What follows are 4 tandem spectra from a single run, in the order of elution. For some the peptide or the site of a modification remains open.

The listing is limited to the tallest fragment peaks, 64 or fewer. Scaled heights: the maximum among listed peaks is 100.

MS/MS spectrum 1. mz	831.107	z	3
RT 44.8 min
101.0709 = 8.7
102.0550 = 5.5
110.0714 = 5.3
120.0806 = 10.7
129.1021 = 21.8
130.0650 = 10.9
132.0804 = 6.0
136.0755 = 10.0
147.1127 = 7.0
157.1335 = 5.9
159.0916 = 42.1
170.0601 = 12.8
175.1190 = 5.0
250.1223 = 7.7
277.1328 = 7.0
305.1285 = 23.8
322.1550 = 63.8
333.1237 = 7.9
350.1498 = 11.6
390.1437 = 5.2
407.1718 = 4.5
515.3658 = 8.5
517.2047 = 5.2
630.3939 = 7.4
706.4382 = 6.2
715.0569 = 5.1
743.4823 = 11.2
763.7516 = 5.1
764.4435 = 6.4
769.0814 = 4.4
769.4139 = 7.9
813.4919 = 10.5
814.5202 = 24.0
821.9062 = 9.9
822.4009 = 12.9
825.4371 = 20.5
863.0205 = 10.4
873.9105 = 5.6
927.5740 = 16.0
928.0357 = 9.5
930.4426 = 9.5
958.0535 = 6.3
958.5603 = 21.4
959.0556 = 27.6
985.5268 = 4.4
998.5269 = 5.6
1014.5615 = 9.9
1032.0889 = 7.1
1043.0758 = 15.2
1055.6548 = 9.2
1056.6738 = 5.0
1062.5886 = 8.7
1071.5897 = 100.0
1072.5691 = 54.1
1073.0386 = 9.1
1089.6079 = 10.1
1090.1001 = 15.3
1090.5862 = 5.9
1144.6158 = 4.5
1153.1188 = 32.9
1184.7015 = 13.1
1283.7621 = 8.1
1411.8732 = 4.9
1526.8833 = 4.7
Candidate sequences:
  WYGGC[Propionamide]EVVDKVEQLAIDRVLK (medium)
Peak annotations:
101.0709 = 8.7 Imm-Q
102.0550 = 5.5 Imm-E
110.0714 = 5.3 none
120.0806 = 10.7 none
129.1021 = 21.8 y(1)-H2O
130.0650 = 10.9 none
132.0804 = 6.0 none
136.0755 = 10.0 Imm-Y
147.1127 = 7.0 y(1)
157.1335 = 5.9 none
159.0916 = 42.1 Imm-W
170.0601 = 12.8 none
175.1190 = 5.0 none
250.1223 = 7.7 none
277.1328 = 7.0 none
305.1285 = 23.8 none
322.1550 = 63.8 a(2)
333.1237 = 7.9 none
350.1498 = 11.6 b(2)
390.1437 = 5.2 none
407.1718 = 4.5 b(3)
515.3658 = 8.5 y(4)
517.2047 = 5.2 none
630.3939 = 7.4 y(5)
706.4382 = 6.2 y(12)++
715.0569 = 5.1 none
743.4823 = 11.2 y(6)
763.7516 = 5.1 none
764.4435 = 6.4 none
769.0814 = 4.4 y(20)+++
769.4139 = 7.9 y(20)+++ 13C
813.4919 = 10.5 y(14)++
814.5202 = 24.0 y(7)
821.9062 = 9.9 none
822.4009 = 12.9 none
825.4371 = 20.5 p-NH3+++
863.0205 = 10.4 y(15)++
873.9105 = 5.6 none
927.5740 = 16.0 none
928.0357 = 9.5 none
930.4426 = 9.5 none
958.0535 = 6.3 none
958.5603 = 21.4 none
959.0556 = 27.6 none
985.5268 = 4.4 none
998.5269 = 5.6 none
1014.5615 = 9.9 y(17)++
1032.0889 = 7.1 none
1043.0758 = 15.2 y(18)++
1055.6548 = 9.2 y(9)
1056.6738 = 5.0 none
1062.5886 = 8.7 y(19)-H2O++
1071.5897 = 100.0 y(19)++
1072.5691 = 54.1 none
1073.0386 = 9.1 none
1089.6079 = 10.1 none
1090.1001 = 15.3 none
1090.5862 = 5.9 none
1144.6158 = 4.5 y(20)-NH3++
1153.1188 = 32.9 y(20)++
1184.7015 = 13.1 y(10)
1283.7621 = 8.1 y(11)
1411.8732 = 4.9 y(12)
1526.8833 = 4.7 y(13)

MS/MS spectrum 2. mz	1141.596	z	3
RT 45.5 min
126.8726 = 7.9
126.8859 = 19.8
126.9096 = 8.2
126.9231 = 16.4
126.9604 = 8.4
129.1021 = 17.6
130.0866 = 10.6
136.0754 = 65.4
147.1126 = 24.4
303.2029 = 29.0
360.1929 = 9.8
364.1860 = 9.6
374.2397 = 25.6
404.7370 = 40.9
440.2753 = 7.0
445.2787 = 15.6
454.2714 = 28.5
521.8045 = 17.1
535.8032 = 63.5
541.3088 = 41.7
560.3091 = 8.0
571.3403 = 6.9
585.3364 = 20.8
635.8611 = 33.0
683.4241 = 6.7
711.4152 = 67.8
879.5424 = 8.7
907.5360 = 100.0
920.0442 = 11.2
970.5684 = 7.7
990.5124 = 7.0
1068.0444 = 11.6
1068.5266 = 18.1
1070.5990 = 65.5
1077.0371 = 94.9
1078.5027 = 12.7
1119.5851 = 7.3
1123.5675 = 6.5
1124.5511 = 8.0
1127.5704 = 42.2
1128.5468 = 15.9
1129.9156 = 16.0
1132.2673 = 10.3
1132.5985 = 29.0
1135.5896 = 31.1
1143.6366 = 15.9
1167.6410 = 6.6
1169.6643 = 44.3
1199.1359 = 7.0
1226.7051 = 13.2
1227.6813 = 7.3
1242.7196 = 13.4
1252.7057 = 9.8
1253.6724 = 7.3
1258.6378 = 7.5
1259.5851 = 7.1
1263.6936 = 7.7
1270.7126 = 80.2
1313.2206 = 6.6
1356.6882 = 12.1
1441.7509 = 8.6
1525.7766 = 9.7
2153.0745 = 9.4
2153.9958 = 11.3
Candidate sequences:
  GVRLDGLPVYVTPGSCGLGT[Dehydrated]LSM[Oxidation]FLNTCKAAGVK (very low)
  GVRLDGLPVYVTPGSCGLGTLSM[Oxidation]FLNT[Dehydrated]CKAAGVK (very low)
  GVRLDGLPVYVTPGS[Dehydrated]CGLGTLSM[Oxidation]FLNTCKAAGVK (very low)
  GVRLDGLPVYVTPGSCGLGTLS[Dehydrated]M[Oxidation]FLNTCKAAGVK (very low)
These differ only in where the modification sits.
Peak annotations for the first candidate:
126.8726 = 7.9 none
126.8859 = 19.8 none
126.9096 = 8.2 none
126.9231 = 16.4 none
126.9604 = 8.4 none
129.1021 = 17.6 a(2)
130.0866 = 10.6 y(1)-NH3
136.0754 = 65.4 Imm-Y
147.1126 = 24.4 y(1)
303.2029 = 29.0 y(3)
360.1929 = 9.8 internal PVY
364.1860 = 9.6 internal YVT
374.2397 = 25.6 y(4)
404.7370 = 40.9 b(8)++
440.2753 = 7.0 none
445.2787 = 15.6 y(5)
454.2714 = 28.5 b(9)++
521.8045 = 17.1 none
535.8032 = 63.5 b(10)++
541.3088 = 41.7 b(5)
560.3091 = 8.0 internal PVYVT
571.3403 = 6.9 none
585.3364 = 20.8 b(11)++
635.8611 = 33.0 b(12)++
683.4241 = 6.7 a(7)
711.4152 = 67.8 b(7)
879.5424 = 8.7 a(9)
907.5360 = 100.0 b(9)
920.0442 = 11.2 none
970.5684 = 7.7 none
990.5124 = 7.0 none
1068.0444 = 11.6 none
1068.5266 = 18.1 y(22)-NH3++
1070.5990 = 65.5 b(10)
1077.0371 = 94.9 y(22)++
1078.5027 = 12.7 none
1119.5851 = 7.3 none
1123.5675 = 6.5 none
1124.5511 = 8.0 none
1127.5704 = 42.2 none
1128.5468 = 15.9 none
1129.9156 = 16.0 none
1132.2673 = 10.3 none
1132.5985 = 29.0 none
1135.5896 = 31.1 p-H2O+++
1143.6366 = 15.9 none
1167.6410 = 6.6 none
1169.6643 = 44.3 b(11)
1199.1359 = 7.0 none
1226.7051 = 13.2 none
1227.6813 = 7.3 none
1242.7196 = 13.4 a(12)
1252.7057 = 9.8 b(12)-H2O
1253.6724 = 7.3 none
1258.6378 = 7.5 none
1259.5851 = 7.1 none
1263.6936 = 7.7 none
1270.7126 = 80.2 b(12)
1313.2206 = 6.6 none
1356.6882 = 12.1 y(27)++
1441.7509 = 8.6 none
1525.7766 = 9.7 none
2153.0745 = 9.4 none
2153.9958 = 11.3 none

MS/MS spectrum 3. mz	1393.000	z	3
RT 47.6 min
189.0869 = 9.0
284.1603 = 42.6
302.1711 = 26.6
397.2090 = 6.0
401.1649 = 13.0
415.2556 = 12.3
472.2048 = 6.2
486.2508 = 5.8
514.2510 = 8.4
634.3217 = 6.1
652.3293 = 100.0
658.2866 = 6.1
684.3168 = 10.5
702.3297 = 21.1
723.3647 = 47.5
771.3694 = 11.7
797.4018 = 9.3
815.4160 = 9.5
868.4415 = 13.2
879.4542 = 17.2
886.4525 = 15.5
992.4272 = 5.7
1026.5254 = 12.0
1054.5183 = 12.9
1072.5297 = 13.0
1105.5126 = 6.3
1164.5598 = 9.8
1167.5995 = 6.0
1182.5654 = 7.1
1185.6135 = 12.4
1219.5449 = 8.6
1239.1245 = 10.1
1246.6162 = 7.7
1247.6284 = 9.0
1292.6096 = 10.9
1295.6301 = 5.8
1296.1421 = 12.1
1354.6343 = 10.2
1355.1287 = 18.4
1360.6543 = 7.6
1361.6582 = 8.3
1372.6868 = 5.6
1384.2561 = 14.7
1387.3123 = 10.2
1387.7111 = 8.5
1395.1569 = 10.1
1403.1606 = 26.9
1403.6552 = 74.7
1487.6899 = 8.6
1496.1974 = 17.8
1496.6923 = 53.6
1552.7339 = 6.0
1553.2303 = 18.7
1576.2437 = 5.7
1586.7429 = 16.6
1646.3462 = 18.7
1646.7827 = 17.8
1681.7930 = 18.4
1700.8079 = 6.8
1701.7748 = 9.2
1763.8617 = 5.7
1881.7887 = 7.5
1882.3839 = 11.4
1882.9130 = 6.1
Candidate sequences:
  TSIIGDDIAWIWPHEDGTFHAIN[Deamidated]PENGYFGVAPGTSYK (very low)
  TSIIGDDIAWIWPHEDGTFHAINPEN[Deamidated]GYFGVAPGTSYK (very low)
  TSIIGDDIAWIWPHEDGTFHAINPENGYFGVAPGTSYK with an M+1 precursor (very low)
Peak annotations for the first candidate:
189.0869 = 9.0 b(2)
284.1603 = 42.6 b(3)-H2O
302.1711 = 26.6 b(3)
397.2090 = 6.0 y(3)
401.1649 = 13.0 internal IGDD
415.2556 = 12.3 b(4)
472.2048 = 6.2 none
486.2508 = 5.8 internal WIW
514.2510 = 8.4 none
634.3217 = 6.1 y(6)-H2O
652.3293 = 100.0 y(6)
658.2866 = 6.1 none
684.3168 = 10.5 b(7)-H2O
702.3297 = 21.1 b(7)
723.3647 = 47.5 y(7)
771.3694 = 11.7 none
797.4018 = 9.3 b(8)-H2O
815.4160 = 9.5 b(8)
868.4415 = 13.2 b(9)-H2O
879.4542 = 17.2 y(9)
886.4525 = 15.5 b(9)
992.4272 = 5.7 none
1026.5254 = 12.0 y(10)
1054.5183 = 12.9 b(10)-H2O
1072.5297 = 13.0 b(10)
1105.5126 = 6.3 none
1164.5598 = 9.8 y(22)++
1167.5995 = 6.0 b(11)-H2O
1182.5654 = 7.1 none
1185.6135 = 12.4 b(11)
1219.5449 = 8.6 none
1239.1245 = 10.1 none
1246.6162 = 7.7 y(12)
1247.6284 = 9.0 y(12) 13C
1292.6096 = 10.9 y(35)+++
1295.6301 = 5.8 none
1296.1421 = 12.1 none
1354.6343 = 10.2 none
1355.1287 = 18.4 y(25)++
1360.6543 = 7.6 y(13)
1361.6582 = 8.3 y(13) 13C
1372.6868 = 5.6 none
1384.2561 = 14.7 none
1387.3123 = 10.2 p-NH3+++
1387.7111 = 8.5 none
1395.1569 = 10.1 none
1403.1606 = 26.9 none
1403.6552 = 74.7 y(26)++
1487.6899 = 8.6 y(27)-H2O++
1496.1974 = 17.8 none
1496.6923 = 53.6 y(27)++
1552.7339 = 6.0 none
1553.2303 = 18.7 y(28)++
1576.2437 = 5.7 b(28)++
1586.7429 = 16.6 y(15)
1646.3462 = 18.7 none
1646.7827 = 17.8 none
1681.7930 = 18.4 y(30)++
1700.8079 = 6.8 none
1701.7748 = 9.2 y(16)
1763.8617 = 5.7 none
1881.7887 = 7.5 none
1882.3839 = 11.4 b(35)-NH3++
1882.9130 = 6.1 none

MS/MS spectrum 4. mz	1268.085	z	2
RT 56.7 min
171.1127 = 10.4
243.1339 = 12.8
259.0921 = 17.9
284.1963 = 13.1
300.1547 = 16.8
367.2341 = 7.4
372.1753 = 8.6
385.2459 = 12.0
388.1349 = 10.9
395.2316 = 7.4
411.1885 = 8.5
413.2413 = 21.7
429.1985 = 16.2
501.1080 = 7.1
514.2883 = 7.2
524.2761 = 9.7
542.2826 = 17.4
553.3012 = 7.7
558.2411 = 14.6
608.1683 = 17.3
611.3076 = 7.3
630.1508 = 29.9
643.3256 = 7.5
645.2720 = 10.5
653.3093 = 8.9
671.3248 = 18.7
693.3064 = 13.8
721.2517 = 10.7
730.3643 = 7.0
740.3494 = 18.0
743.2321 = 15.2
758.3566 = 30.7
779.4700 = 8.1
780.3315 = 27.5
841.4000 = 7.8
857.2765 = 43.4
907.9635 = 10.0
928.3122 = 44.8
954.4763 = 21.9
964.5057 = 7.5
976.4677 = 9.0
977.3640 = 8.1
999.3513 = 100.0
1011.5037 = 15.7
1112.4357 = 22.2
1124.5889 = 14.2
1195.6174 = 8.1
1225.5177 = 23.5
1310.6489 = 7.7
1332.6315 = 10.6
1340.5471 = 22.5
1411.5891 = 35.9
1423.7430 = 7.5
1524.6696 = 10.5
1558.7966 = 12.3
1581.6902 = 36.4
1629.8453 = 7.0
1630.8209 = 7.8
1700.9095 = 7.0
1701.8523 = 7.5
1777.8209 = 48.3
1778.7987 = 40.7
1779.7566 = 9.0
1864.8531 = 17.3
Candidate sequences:
  LGLEEESPVGLADLIAANIEDDDD + a sodium ion in place of a proton (+21.982 Da) (site open) (fairly high)
Peak annotations:
171.1127 = 10.4 b(2)
243.1339 = 12.8 internal LE
259.0921 = 17.9 internal EE
284.1963 = 13.1 b(3)
300.1547 = 16.8 internal GLE
367.2341 = 7.4 internal PVGL
372.1753 = 8.6 internal LEE
385.2459 = 12.0 a(4)
388.1349 = 10.9 internal EEE
395.2316 = 7.4 b(4)-H2O
411.1885 = 8.5 none
413.2413 = 21.7 b(4)
429.1985 = 16.2 internal GLEE
501.1080 = 7.1 y(4)
514.2883 = 7.2 a(5)
524.2761 = 9.7 b(5)-H2O
542.2826 = 17.4 b(5)
553.3012 = 7.7 internal PVGLAD
558.2411 = 14.6 none
608.1683 = 17.3 none
611.3076 = 7.3 none
630.1508 = 29.9 y(5)
643.3256 = 7.5 a(6)
645.2720 = 10.5 none
653.3093 = 8.9 b(6)-H2O
671.3248 = 18.7 b(6)
693.3064 = 13.8 none
721.2517 = 10.7 none
730.3643 = 7.0 a(7)
740.3494 = 18.0 b(7)-H2O
743.2321 = 15.2 y(6)
758.3566 = 30.7 b(7)
779.4700 = 8.1 none
780.3315 = 27.5 none
841.4000 = 7.8 none
857.2765 = 43.4 y(7)
907.9635 = 10.0 none
928.3122 = 44.8 y(8)
954.4763 = 21.9 b(9)
964.5057 = 7.5 none
976.4677 = 9.0 none
977.3640 = 8.1 none
999.3513 = 100.0 y(9)
1011.5037 = 15.7 b(10)
1112.4357 = 22.2 y(10)
1124.5889 = 14.2 b(11)
1195.6174 = 8.1 b(12)
1225.5177 = 23.5 y(11)
1310.6489 = 7.7 b(13)
1332.6315 = 10.6 none
1340.5471 = 22.5 y(12)
1411.5891 = 35.9 y(13)
1423.7430 = 7.5 b(14)
1524.6696 = 10.5 y(14)
1558.7966 = 12.3 none
1581.6902 = 36.4 y(15)
1629.8453 = 7.0 none
1630.8209 = 7.8 none
1700.9095 = 7.0 none
1701.8523 = 7.5 none
1777.8209 = 48.3 y(17)
1778.7987 = 40.7 none
1779.7566 = 9.0 none
1864.8531 = 17.3 y(18)

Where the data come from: Sample organism: Akkermansia muciniphila ATCC BAA-835. Experimental condition: strain: MucT (ATCC BAA-835); material: cells; medium: basal medium; treatment: vehicle control; time: 21 h. The enzyme used for digestion was trypsin. These are HCD spectra acquired on Orbitrap Exploris 480.